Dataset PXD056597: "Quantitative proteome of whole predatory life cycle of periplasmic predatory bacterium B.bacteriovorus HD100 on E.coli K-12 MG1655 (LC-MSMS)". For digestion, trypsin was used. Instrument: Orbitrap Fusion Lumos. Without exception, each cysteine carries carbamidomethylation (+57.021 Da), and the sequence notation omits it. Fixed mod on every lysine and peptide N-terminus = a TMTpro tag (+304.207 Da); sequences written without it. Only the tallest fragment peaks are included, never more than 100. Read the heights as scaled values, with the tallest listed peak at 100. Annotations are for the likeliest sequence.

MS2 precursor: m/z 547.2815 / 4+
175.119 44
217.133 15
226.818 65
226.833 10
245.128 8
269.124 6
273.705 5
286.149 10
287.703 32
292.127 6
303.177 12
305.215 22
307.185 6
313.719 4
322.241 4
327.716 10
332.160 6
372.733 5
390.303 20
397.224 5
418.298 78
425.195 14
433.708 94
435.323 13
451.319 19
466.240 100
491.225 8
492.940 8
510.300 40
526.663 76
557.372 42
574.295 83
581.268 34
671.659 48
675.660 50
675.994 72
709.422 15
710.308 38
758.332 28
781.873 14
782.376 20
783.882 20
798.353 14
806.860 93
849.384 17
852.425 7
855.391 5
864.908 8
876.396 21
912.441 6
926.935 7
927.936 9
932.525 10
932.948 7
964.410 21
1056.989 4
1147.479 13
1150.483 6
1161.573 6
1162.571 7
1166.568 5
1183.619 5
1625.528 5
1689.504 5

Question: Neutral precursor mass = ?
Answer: By the relation M = (m/z − 1.00728) × 4, M is 2185.097 Da.

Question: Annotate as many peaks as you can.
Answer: y1 = 175.119; internal-PF-CO = 217.133; internal-PF = 245.128; y2-NH3 = 286.149; b2^2 = 287.703; internal-YQ = 292.127; y2 = 303.177; tag ion = 305.215; b3-NH3^2 = 327.716; internal-PFS = 332.160; a1 = 390.303; b1 = 418.298; y6-NH3^2 = 425.195; y6^2 = 433.708; y3 = 466.240; y7^2 = 491.225; b9^3 = 492.940; b6^2 = 510.300; b2-NH3 = 557.372; b11^3 = 574.295; y4 = 581.268; y5 = 710.308; y11^2 = 758.332; y12-NH3^2 = 798.353; y12^2 = 806.860; y6-NH3 = 849.384; b11-NH3^2 = 852.425; y13-NH3^2 = 876.396; y7-NH3 = 964.410; y8-NH3 = 1150.483

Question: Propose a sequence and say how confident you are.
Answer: LRPFSNWDREDYQR
Confidence in the match: 99%

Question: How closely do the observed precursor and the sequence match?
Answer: By calculation the m/z is 547.2820, which means an error of -0.9 ppm.